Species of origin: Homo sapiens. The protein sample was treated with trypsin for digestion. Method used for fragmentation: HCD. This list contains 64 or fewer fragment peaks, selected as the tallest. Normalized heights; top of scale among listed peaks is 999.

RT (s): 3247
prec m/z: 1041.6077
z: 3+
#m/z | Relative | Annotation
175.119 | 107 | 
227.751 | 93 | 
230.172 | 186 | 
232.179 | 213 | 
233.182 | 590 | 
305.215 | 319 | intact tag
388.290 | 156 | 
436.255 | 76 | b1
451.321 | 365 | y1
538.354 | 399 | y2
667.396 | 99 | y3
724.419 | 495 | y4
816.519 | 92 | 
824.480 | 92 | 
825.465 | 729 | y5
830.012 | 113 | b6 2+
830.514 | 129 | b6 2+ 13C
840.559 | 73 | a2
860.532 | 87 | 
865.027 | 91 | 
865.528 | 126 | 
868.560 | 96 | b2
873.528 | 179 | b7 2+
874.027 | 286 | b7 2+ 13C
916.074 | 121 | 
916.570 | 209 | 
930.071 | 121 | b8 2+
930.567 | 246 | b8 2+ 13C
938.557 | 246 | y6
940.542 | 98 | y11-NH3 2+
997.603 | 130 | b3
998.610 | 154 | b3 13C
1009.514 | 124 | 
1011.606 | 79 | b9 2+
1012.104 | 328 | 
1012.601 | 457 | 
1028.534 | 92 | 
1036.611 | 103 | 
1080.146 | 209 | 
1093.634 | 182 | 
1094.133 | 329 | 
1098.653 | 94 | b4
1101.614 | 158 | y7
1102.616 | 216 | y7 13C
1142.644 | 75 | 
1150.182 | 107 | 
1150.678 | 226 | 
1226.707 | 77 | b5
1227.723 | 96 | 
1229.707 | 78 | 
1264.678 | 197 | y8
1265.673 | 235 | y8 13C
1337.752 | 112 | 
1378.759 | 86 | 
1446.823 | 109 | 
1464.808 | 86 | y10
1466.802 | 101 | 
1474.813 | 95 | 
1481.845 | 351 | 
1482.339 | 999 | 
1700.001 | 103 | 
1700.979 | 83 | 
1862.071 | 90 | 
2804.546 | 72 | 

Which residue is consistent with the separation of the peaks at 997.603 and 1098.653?
Observed difference: 101.050. Matching residue: threonine (T). Residue mass: 101.048.

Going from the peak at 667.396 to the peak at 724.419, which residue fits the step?
gap=57.023; residue=glycine (G); residue mass=57.021

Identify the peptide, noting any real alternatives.
[TMTpro]-MK[TMTpro]ETQK[TMTpro]SIYYITGESK[TMTpro], 90%